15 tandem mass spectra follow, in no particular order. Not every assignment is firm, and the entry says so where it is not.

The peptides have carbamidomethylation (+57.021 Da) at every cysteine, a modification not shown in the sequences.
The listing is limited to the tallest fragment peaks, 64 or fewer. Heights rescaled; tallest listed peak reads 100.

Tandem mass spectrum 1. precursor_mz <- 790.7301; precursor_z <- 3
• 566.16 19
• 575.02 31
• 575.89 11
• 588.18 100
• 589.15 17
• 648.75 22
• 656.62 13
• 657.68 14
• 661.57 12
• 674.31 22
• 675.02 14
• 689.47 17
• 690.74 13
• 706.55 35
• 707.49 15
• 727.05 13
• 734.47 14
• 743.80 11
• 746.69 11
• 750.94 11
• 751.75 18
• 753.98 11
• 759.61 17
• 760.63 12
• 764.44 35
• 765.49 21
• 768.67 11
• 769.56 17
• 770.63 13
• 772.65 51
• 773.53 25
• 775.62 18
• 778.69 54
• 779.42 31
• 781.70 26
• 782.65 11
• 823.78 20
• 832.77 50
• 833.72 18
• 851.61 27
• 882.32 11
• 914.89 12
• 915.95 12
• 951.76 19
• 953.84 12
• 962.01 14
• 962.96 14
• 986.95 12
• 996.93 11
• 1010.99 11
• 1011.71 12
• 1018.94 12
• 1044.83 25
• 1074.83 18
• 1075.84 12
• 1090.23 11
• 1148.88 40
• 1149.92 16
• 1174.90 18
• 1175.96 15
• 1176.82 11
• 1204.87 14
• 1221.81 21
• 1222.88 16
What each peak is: 764.44 = y7 | 851.61 = y8 +S | 1148.88 = y11 +PSL | 575.02 = y11(2+) | 648.75 = y12(2+) +F | 832.77 = y16(2+) | 706.55 = b6 | 1074.83 = b10 | 1221.81 = b11 +F | 689.47 = b6-NH3 or y6-H2O | 765.49 = y7+i | 1075.84 = b10+i | 1149.92 = y11+i | 1222.88 = b11+i
Best hit: NSNLNYPSIAFPSLSGTQTTTR selected as M+1, probability 75%

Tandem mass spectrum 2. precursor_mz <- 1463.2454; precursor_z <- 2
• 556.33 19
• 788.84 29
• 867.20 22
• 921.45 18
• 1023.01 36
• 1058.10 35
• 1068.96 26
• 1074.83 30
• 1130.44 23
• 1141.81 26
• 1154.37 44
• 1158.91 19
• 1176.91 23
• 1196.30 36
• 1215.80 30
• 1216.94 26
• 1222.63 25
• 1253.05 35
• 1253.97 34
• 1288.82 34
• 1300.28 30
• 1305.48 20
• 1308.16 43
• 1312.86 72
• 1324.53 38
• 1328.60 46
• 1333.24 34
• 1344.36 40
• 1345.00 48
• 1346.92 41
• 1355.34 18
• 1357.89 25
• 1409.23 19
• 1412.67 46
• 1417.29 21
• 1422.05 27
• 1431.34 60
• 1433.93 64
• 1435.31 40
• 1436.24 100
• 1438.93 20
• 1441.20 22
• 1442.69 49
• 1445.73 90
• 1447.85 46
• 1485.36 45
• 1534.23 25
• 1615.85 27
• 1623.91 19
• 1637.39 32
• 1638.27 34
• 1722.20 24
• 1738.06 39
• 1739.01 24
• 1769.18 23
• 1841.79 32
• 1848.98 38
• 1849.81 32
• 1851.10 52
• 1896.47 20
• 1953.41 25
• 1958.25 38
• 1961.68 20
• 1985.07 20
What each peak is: 1158.91 = y10 | 1215.80 = y11 +G | 1345.00 = y12 +E | 1738.06 = y15 +TYE | 1851.10 = y16 +L | 1074.83 = b10 | 1288.82 = b12 +LT | 1141.81 = y10-NH3 | 1433.93 = b13-H2O | 1216.94 = y11+i | 1739.01 = y15+i
Best hit: AAEAEQLLFTLTYEEGQNISDLEVLK selected as M+1, probability 60%

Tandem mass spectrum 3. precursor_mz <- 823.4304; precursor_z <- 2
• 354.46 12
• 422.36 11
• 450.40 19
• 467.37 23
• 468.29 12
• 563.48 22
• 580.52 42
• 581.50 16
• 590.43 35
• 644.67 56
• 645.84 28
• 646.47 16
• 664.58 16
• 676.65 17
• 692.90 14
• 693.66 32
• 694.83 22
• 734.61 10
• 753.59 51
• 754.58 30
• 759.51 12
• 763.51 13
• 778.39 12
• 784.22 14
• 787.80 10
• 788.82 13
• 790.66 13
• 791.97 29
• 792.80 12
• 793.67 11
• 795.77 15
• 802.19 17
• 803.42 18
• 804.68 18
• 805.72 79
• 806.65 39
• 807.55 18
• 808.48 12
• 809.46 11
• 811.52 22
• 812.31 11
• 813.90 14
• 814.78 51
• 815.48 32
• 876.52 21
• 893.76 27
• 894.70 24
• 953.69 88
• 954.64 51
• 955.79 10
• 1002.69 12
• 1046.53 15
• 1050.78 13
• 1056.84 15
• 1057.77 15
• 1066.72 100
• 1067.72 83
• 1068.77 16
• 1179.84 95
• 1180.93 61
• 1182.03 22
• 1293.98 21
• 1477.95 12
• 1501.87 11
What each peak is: 590.43 = y5 | 753.59 = y6 +Y | 953.69 = y8 +EA | 1066.72 = y9 +I | 1179.84 = y10 +I | 1477.95 = y13 +NAL | 354.46 = b4 | 467.37 = b5 +L | 580.52 = b6 +I | 693.66 = b7 +I | 893.76 = b9 +EA | 1056.84 = b10 +Y | 450.40 = b5-NH3 | 563.48 = b6-NH3 | 676.65 = b7-NH3 | 804.68 = b8-H2O | 814.78 = precursor-H2O(2+) | 581.50 = b6+i | 754.58 = y6+i | 954.64 = y8+i | 1067.72 = y9+i | 1180.93 = y10+i
Best hit: PANALIIEAYNNSQK, probability 99%
Cleavages seen: 7 of 14
Source protein: Uncharacterized protein (SELMODRAFT_439376, D8R3Y7)
Stretches of unproven order: P1-A2, N3-A4, E8-A9, N11-K15

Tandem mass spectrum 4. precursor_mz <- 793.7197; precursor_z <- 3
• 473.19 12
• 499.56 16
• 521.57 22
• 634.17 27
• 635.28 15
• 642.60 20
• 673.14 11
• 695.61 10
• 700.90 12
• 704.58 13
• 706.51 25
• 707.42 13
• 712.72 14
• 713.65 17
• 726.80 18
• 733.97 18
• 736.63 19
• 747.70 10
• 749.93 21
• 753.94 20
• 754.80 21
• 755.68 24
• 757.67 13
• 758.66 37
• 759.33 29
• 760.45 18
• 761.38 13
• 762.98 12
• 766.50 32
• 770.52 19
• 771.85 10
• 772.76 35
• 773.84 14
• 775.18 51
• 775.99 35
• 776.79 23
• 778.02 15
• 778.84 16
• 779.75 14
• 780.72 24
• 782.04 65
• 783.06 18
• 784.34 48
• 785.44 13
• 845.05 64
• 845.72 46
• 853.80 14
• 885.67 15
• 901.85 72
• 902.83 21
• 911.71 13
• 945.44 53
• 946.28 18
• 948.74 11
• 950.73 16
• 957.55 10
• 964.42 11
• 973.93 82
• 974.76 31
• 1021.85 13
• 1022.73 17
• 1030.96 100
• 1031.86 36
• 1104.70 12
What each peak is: 642.60 = y11(2+) | 845.05 = y14(2+) +IYE | 901.85 = y15(2+) +I | 945.44 = y16(2+) +S | 973.93 = y17(2+) +G | 1030.96 = y18(2+) +N | 747.70 = b14(2+) | 473.19 = b6-NH3
Best hit: GGGM(ox)NGSIIYELERPENAGLER selected as M+1, probability 70%; or GGGM(ox)NGSIIYELERPEN(deam)AGLER, probability 10%
Either deamidation, or the instrument picked a heavier isotope.
Source protein: L-ascorbate peroxidase (SELMODRAFT_74674, D8QQI5)

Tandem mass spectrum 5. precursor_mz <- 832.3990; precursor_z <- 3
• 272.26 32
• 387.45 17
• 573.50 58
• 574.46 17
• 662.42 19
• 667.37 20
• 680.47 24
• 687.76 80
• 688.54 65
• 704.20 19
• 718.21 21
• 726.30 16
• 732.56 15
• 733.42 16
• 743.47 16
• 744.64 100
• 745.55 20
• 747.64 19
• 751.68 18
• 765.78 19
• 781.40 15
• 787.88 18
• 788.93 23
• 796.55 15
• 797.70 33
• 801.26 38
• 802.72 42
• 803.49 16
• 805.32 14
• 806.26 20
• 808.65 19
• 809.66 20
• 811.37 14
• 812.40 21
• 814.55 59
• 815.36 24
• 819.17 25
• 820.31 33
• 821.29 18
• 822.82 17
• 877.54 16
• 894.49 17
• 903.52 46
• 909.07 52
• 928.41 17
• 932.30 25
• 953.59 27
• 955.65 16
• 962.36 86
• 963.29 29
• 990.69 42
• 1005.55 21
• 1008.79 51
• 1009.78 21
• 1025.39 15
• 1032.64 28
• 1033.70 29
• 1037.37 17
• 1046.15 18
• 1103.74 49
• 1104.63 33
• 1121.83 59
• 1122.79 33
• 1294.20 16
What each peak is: 272.26 = y2 +PR | 387.45 = y3 +D | 573.50 = y5 +GE | 743.47 = y7 +GI | 903.52 = y8 +C | 1032.64 = y9 +E | 687.76 = y13(2+) | 744.64 = y14(2+) +I | 801.26 = y15(2+) +I | 1037.37 = y20(2+) | 680.47 = b7 | 781.40 = b8 +T | 1121.83 = b11 +NII | 732.56 = b15(2+) | 962.36 = b19(2+) | 990.69 = b20(2+) +G | 662.42 = b7-H2O | 1046.15 = b21-H2O(2+) | 1008.79 = y19(2+) or b10 | 1103.74 = b22-H2O(2+) or b11-H2O | 574.46 = y5+i | 1122.79 = b11+i
Best hit: TASYGTVTNIIN(deam)GGLECGIGEDPR, probability 90%
Cleavages seen: 13 of 23
Stretches of unproven order: T1-Y4, G5-V7, N12-L15, G18-I19, P23-R24

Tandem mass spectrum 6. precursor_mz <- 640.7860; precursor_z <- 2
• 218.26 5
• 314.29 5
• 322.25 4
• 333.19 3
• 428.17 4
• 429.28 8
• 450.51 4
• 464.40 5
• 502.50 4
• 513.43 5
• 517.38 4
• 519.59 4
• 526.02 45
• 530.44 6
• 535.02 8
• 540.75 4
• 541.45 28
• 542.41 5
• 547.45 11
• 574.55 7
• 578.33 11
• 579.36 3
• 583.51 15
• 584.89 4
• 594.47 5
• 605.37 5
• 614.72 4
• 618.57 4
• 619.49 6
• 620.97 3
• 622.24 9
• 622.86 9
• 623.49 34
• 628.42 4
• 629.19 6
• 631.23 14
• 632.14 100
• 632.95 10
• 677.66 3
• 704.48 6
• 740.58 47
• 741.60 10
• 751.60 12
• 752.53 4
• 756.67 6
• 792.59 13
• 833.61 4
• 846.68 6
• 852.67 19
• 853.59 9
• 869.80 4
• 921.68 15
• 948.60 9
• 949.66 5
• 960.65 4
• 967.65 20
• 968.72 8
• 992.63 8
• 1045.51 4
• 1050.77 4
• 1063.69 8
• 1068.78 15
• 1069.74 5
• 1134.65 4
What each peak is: 218.26 = y2 +AK | 333.19 = y3 +D | 751.60 = y6 +DW(kyn)L | 852.67 = y7 +T | 967.65 = y8 +D | 1068.78 = y9 +T | 535.02 = y9(2+) | 583.51 = y10(2+) +P | 314.29 = b3 +DPT | 429.28 = b4 +D | 530.44 = b5 +T | 948.60 = b8 +DW(kyn)L | 1063.69 = b9 +D | 1134.65 = b10 +A | 618.57 = y5-H2O | 619.49 = y5-NH3 | 1050.77 = y9-H2O | 526.02 = y9-H2O(2+) | 1045.51 = b9-H2O | 632.14 = precursor-H2O(2+) | 752.53 = y6+i | 853.59 = y7+i | 968.72 = y8+i | 1069.74 = y9+i
Best hit: DPTDTDW(kyn)LDAK, probability 50%

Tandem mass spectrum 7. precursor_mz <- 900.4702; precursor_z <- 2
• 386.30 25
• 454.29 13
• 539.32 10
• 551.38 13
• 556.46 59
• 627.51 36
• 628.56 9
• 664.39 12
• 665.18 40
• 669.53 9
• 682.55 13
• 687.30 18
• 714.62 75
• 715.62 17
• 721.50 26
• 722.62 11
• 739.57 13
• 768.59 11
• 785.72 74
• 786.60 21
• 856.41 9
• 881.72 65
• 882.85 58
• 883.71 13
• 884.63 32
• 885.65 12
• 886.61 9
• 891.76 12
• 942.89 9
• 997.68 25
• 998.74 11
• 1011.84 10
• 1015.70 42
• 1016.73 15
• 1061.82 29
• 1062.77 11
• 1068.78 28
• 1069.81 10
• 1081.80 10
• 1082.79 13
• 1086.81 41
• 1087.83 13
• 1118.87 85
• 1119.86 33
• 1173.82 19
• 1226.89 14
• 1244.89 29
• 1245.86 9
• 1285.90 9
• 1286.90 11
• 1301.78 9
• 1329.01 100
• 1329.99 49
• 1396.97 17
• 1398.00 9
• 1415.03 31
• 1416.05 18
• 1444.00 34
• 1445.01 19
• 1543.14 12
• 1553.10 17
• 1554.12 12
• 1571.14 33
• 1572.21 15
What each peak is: 386.30 = y3 +RPN | 556.46 = y5 +GI | 627.51 = y6 +A | 714.62 = y7 +S | 785.72 = y8 +A | 1061.82 = y10 +YL | 1118.87 = y11 +G | 1329.01 = y13 +PL | 665.18 = y13(2+) | 1444.00 = y14 +D | 1543.14 = y15 +V | 682.55 = b6 | 739.57 = b7 +G | 1015.70 = b9 +YL | 1086.81 = b10 +A | 1173.82 = b11 +S | 1244.89 = b12 +A | 1301.78 = b13 +G | 1415.03 = b14 +I | 1571.14 = b15 +R | 768.59 = y8-NH3 | 881.72 = y9-NH3 | 551.38 = b5-H2O | 721.50 = b7-H2O | 884.63 = b8-H2O | 997.68 = b9-H2O | 1068.78 = b10-H2O | 1226.89 = b12-H2O | 1396.97 = b14-H2O | 1553.10 = b15-H2O | 891.76 = precursor-H2O(2+) | 628.56 = y6+i | 715.62 = y7+i | 786.60 = y8+i | 1016.73 = b9+i | 1062.77 = y10+i | 1069.81 = b10-H2O+i | 1087.83 = b10+i | 1119.86 = y11+i | 1245.86 = b12+i | 1329.99 = y13+i | 1398.00 = b14-H2O+i | 1416.05 = b14+i | 1445.01 = y14+i | 1554.12 = b15-H2O+i | 1572.21 = b15+i
Best hit: EQVDPLGYLASAGIRPN, probability 99%
Cleavages seen: 12 of 16
Source protein: Uncharacterized protein (SELMODRAFT_184437, D8R484)
Stretches of unproven order: E1-Q2, P5-L6, Y8-L9, P16-N17

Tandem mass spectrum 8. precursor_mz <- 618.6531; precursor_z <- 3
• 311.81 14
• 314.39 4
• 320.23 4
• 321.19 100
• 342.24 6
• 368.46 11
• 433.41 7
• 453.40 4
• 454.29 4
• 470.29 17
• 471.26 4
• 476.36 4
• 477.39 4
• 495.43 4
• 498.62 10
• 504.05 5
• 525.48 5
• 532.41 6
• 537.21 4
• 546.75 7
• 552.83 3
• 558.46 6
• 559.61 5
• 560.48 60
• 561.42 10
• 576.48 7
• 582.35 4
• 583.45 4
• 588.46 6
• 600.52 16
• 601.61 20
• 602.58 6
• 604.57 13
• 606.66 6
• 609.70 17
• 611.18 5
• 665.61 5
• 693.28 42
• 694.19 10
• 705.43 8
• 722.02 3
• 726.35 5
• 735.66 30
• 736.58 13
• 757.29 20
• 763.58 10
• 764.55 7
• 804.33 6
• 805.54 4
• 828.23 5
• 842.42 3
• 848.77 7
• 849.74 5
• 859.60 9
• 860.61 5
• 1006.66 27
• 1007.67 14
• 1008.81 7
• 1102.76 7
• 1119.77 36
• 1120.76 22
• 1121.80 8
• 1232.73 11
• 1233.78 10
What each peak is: 525.48 = y4 | 311.81 = y5(2+) +P | 735.66 = y6 +L | 368.46 = y6(2+) | 848.77 = y7 +I | 498.62 = y8(2+) +F | 693.28 = y11(2+) +PYE | 757.29 = y12(2+) +Q | 342.24 = b4 | 470.29 = b5 +Q | 859.60 = b8 +PYE | 1006.66 = b9 +F | 504.05 = b9(2+) | 1119.77 = b10 +I | 560.48 = b10(2+) | 1232.73 = b11 +L | 665.61 = b12(2+) +P | 604.57 = y5-H2O | 453.40 = b5-NH3 | 471.26 = b5+i | 736.58 = y6+i | 849.74 = y7+i | 860.61 = b8+i | 1007.67 = b9+i | 1120.76 = b10+i | 1233.78 = b11+i
Best hit: AGNVQPYEFILPSTW(kyn)K, probability 40%

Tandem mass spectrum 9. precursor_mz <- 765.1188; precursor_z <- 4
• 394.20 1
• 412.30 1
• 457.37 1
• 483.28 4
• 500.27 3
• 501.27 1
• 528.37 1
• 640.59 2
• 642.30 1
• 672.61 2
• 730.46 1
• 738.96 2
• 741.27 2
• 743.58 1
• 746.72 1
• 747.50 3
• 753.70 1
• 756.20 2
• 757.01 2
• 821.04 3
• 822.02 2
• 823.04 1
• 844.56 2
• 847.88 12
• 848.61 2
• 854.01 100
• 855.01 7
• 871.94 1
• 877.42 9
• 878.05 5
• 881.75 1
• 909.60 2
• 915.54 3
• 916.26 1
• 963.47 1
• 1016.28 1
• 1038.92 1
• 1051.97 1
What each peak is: 877.42 = y27(3+) | 500.27 = b6 | 483.28 = b6-NH3 | 847.88 = y26-NH3(3+) or y26-H2O(3+)
Best hit: AGDANAPGGGTIENAPHGTVHVW(kyn)TGSAAAPNR, probability 15%; or AGDANAPGGGTLENAPHGTVHVW(kyn)TGSAAAPNR, probability 15%
The I/L forms fit the peaks equally well.

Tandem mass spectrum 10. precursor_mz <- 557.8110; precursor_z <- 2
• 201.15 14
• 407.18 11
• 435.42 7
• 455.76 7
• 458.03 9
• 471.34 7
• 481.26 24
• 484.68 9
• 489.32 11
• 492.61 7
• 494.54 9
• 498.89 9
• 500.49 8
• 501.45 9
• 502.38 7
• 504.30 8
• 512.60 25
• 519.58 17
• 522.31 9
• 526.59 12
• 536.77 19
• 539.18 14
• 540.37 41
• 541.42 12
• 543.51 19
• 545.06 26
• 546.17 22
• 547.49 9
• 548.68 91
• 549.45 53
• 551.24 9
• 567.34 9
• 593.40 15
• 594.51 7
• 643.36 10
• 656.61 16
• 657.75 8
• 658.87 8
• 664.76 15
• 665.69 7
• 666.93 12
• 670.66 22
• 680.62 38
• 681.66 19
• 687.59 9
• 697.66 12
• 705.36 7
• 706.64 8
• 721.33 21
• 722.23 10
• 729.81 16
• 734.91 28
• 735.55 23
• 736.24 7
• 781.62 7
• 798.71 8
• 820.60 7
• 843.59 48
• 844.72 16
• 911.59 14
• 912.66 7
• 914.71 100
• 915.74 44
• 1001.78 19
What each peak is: 593.40 = y5 | 680.62 = y6 +S | 843.59 = y7 +Y | 914.71 = y8 +A | 458.03 = y8(2+) | 1001.78 = y9 +S | 501.45 = y9(2+) | 435.42 = b4 | 522.31 = b5 +S | 798.71 = b7 +YL | 911.59 = b8 +L | 492.61 = y9-H2O(2+) | 504.30 = b5-H2O | 548.68 = precursor-H2O(2+) | 594.51 = y5+i | 681.66 = y6+i | 844.72 = y7+i | 912.66 = b8+i | 915.74 = y8+i
Best hit: LSAYSYLLGK, probability 99%
Cleavages seen: 7 of 9
Stretches of unproven order: Y6-L7, G9-K10

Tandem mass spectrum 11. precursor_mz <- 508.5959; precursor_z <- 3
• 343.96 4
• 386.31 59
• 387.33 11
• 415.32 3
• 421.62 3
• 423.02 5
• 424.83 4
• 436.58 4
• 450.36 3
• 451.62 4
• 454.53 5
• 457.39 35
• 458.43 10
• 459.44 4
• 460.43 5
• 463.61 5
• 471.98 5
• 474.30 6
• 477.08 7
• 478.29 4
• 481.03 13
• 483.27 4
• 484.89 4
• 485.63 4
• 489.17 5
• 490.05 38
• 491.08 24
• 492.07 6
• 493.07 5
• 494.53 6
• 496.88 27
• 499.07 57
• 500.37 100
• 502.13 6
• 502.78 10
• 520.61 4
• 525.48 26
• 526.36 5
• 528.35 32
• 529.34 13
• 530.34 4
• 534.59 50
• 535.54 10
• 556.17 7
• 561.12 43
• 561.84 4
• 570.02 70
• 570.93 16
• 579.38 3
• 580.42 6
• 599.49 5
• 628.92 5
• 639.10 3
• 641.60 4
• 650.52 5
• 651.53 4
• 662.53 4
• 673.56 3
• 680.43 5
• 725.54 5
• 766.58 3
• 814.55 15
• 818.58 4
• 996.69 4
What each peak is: 386.31 = y3 +PNR | 457.39 = y4 +A | 528.35 = y5 +A | 599.49 = y6 +A | 343.96 = y7(2+) +S | 680.43 = b6 | 996.69 = b10 | 499.07 = b10(2+) | 534.59 = b11(2+) +A | 570.02 = b12(2+) +A | 525.48 = b11-H2O(2+) | 561.12 = b12-H2O(2+) | 490.05 = y14(3+) or b10-H2O(2+) | 502.78 = precursor-H2O(3+) | 387.33 = y3+i | 458.43 = y4+i | 529.34 = y5+i
Best hit: GTVHVWTGSAAAPNR, probability 98%
Cleavages seen: 6 of 14
Stretches of unproven order: G1-W6, T7-G8, P13-R15

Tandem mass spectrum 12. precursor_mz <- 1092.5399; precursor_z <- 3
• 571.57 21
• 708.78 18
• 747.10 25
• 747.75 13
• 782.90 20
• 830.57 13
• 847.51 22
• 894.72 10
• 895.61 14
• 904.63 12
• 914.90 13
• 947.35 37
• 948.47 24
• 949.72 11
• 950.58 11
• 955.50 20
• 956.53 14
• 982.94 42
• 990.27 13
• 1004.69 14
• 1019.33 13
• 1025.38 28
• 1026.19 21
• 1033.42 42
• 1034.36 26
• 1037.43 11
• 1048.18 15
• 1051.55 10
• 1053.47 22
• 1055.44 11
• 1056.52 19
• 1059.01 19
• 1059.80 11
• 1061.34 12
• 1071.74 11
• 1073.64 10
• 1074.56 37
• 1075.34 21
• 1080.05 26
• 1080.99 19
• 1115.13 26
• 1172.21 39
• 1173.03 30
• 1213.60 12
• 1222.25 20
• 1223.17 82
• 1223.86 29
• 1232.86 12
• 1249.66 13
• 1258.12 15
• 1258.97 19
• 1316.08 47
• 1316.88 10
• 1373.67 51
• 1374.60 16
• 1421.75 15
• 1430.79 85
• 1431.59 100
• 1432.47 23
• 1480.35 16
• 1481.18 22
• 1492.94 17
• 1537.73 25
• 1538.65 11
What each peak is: 1492.94 = y14 | 747.10 = y14(2+) | 947.35 = y18(2+) | 982.94 = y19(2+) +A | 1033.42 = y20(2+) +T | 1222.25 = y23(2+) +TNY | 1258.12 = y24(2+) +A | 894.72 = y8 or y17-H2O(2+)
Best hit: VTNVDDDATNYTASIEAPESVSVSVHPSVLR selected as M+3, probability 50%; or VTNVDDDATN(deam)YTASIEAPESVSVSVHPSVLR selected as M+2, probability 40%
Either deamidation, or the instrument picked a heavier isotope.

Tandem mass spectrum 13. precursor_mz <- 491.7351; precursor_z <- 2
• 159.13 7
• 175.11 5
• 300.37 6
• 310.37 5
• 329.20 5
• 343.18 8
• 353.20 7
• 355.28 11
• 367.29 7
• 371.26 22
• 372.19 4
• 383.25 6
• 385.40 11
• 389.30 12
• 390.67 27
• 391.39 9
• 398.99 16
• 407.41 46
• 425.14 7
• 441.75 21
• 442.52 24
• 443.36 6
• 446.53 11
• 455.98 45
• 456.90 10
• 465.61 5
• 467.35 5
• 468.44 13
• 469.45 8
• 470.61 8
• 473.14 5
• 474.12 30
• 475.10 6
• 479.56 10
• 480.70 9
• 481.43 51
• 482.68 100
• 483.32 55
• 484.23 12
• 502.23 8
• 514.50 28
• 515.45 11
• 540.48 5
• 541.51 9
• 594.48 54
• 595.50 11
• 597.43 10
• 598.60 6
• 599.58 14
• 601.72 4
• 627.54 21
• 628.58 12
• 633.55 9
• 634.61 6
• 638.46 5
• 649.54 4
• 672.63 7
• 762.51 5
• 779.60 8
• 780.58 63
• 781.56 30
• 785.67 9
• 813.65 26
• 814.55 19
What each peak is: 367.29 = y3 +YGK | 481.43 = y4 +N | 594.48 = y5 +L | 780.58 = y6 +W | 389.30 = b3 +N(deam)SW | 502.23 = b4 +L | 779.60 = b6 +NY | 371.26 = b3-H2O | 175.11 = a2 | 482.68 = precursor-H2O(2+) | 159.13 = imm W | 595.50 = y5+i | 781.56 = y6+i
Best hit: N(deam)SWLNYGK, probability 95%
Cleavages seen: 5 of 7
Stretches of unproven order: N1-S2, G7-K8

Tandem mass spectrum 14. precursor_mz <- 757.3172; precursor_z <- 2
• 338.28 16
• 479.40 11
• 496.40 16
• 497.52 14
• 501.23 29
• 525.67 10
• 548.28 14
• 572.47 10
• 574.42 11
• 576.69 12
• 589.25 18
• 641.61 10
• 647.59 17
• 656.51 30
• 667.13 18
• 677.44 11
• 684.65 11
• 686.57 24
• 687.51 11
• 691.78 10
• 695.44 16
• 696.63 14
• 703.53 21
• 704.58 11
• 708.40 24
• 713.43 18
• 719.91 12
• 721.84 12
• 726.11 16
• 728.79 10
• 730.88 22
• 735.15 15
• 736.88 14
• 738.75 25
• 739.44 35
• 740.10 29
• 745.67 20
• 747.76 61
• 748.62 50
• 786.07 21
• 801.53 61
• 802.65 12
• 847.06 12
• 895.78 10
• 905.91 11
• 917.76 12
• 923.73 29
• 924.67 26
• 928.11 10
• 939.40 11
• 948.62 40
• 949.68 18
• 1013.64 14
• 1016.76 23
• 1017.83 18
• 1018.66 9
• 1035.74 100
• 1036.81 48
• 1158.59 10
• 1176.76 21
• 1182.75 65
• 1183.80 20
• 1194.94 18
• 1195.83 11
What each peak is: 338.28 = y2 +YR | 572.47 = y4 +AY | 686.57 = y5 +N | 801.53 = y6 +D | 948.62 = y7 +F | 1035.74 = y8 +S | 1182.75 = y9 +F | 656.51 = y10(2+) +E | 479.40 = b4 | 713.43 = b6 +SF | 1013.64 = b9 +DNA | 1176.76 = b10 +Y | 695.44 = b6-H2O | 1158.59 = b10-H2O | 687.51 = y5+i | 802.65 = y6+i | 949.68 = y7+i | 1036.81 = y8+i | 1183.80 = y9+i
Best hit: N(deam)SEFSFDNAYYR, probability 98%
Cleavages seen: 9 of 11
Stretches of unproven order: N1-S2, Y11-R12

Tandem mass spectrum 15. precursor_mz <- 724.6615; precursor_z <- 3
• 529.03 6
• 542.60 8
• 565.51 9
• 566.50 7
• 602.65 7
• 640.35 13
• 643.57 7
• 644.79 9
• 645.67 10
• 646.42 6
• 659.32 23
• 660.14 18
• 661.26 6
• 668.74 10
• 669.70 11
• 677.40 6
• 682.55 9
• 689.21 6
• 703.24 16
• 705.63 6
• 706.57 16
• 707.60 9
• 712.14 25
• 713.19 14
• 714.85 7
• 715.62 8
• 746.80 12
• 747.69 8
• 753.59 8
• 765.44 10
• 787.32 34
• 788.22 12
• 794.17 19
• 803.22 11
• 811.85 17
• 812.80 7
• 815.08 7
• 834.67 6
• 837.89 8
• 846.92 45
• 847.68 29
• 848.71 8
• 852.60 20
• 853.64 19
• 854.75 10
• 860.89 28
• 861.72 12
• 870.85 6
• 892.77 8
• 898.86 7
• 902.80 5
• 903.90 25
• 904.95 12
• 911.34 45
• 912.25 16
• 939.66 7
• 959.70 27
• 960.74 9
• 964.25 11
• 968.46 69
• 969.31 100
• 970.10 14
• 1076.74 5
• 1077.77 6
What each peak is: 529.03 = y9(2+) | 787.32 = y13(2+) | 911.34 = y15(2+) +TF | 968.46 = y16(2+) +D | 815.08 = b13(2+)
Best hit: SFDTFDCQLHEFTAAPQR selected as M+2, probability 35%

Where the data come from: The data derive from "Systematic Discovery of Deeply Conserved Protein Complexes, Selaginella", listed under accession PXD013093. Biological source: Selaginella moellendorffii. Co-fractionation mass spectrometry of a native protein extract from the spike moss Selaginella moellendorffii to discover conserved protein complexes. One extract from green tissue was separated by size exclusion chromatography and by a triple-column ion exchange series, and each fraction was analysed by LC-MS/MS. Enzyme: trypsin. Mass spectrometer: Orbitrap Fusion Lumos. Fragment tolerance: 0.5 m/z.